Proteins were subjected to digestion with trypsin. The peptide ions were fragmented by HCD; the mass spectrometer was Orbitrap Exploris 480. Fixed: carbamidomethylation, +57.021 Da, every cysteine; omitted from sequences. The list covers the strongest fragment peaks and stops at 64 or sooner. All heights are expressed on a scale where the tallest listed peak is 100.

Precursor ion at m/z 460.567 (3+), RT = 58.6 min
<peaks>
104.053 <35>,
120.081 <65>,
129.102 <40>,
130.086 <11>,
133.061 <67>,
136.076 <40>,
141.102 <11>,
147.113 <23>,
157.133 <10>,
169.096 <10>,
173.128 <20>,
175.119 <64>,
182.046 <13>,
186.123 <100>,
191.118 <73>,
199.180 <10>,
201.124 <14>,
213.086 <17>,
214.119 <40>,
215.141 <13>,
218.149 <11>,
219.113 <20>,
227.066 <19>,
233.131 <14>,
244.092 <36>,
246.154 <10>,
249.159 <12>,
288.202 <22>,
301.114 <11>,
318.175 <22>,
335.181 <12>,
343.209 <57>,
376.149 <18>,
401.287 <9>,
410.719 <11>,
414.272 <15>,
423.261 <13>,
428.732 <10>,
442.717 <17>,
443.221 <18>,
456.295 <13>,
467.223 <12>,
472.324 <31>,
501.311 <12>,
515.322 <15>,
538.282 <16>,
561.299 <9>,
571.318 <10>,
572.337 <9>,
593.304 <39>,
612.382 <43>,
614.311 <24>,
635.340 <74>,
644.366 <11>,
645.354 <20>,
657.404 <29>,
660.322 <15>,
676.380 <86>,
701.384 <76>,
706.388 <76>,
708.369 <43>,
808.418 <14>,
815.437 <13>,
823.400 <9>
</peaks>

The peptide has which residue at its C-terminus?
Lysine, K.

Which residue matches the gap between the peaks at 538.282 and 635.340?
The difference is 97.058, which corresponds to proline (P), residue mass 97.053.

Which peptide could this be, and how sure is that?
LEKGEGMPDYLK (0.99)

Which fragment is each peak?
104.053: Imm-M; 129.102: y1-H2O; 130.086: y1-NH3; 136.076: Imm-Y; 147.113: y1; 215.141: a2; 318.175: y5(2+); 423.261: y3; 538.282: y4; 614.311: b6; 635.340: y5; 823.400: y7

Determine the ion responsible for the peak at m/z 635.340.
The ion y5 gives the peak at m/z 635.340; it corresponds to the last 5 residues (PDYLK), charge 1+.

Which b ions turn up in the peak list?
b6.

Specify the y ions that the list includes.
y1, y3, y4, y5 and y7.

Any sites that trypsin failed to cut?
Missed cleavages: 1; C-terminal to K3.